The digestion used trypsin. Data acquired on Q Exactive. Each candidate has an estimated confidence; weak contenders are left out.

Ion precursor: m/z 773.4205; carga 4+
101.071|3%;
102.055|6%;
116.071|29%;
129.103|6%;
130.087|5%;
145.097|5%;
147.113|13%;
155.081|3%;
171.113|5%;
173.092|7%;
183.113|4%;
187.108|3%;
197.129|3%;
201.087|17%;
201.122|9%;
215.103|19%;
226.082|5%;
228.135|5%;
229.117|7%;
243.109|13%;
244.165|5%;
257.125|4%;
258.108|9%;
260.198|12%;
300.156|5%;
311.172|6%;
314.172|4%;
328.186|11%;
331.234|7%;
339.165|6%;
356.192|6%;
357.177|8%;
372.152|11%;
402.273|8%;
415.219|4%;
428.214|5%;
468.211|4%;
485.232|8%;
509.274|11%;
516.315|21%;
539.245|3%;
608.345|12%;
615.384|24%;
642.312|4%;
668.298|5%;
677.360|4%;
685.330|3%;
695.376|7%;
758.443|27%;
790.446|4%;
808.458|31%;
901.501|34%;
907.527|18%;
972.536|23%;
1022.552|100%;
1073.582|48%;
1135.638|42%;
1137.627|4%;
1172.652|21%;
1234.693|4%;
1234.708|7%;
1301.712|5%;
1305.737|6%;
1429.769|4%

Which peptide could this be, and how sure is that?
VPTPNVSLVDLVAELNQEVTAE[Methyl]E[Methyl]VNAALK
Conf.: fairly high, 90%

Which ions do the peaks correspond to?
147.113 y1 | 260.198 y2 | 331.234 y3 | 402.273 y4 | 516.315 y5 | 615.384 y6 | 758.443 y7 | 901.501 y8 | 972.536 y9 | 1073.582 y10 | 1172.652 y11 | 1429.769 y13 | 197.129 b2 | 509.274 b5 | 608.345 b6 | 695.376 b7 | 808.458 b8 | 907.527 b9 | 1022.552 b10 | 1135.638 b11 | 1234.708 b12 | 1305.737 b13 | 129.103 y1-H2O | 130.087 y1-NH3 | 677.360 b7-H2O | 790.446 b8-H2O | 145.097 TA-CO internal | 155.081 TA-H2O internal | 171.113 VA internal | 173.092 TA internal | 183.113 SL-H2O internal | 187.108 VS internal | 201.087 AE internal | 201.122 SL internal | 215.103 VD internal | 228.135 LN internal | 229.117 DL internal | 243.109 NQ internal | 257.125 NAA internal | 258.108 QE internal | 300.156 VAE internal | 311.172 PNV internal | 314.172 AEL internal | 328.186 LVD internal | 339.165 ELN-H2O internal | 356.192 LNQ internal | 357.177 ELN internal | 372.152 NQE internal | 415.219 SLVD internal | 428.214 AELN internal | 101.071 imm Q | 102.055 imm E

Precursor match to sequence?
The expected m/z is 773.4197, making the error +1.1 ppm.

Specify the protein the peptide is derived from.
Glyceraldehyde-3-phosphate dehydrogenase 1 (gapA, P09124), residues 234 to 262.

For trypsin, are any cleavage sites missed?
Zero.

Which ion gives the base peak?
The peak at m/z 1022.552 is b10: the first 10 residues (VPTPNVSLVD), charge 1+.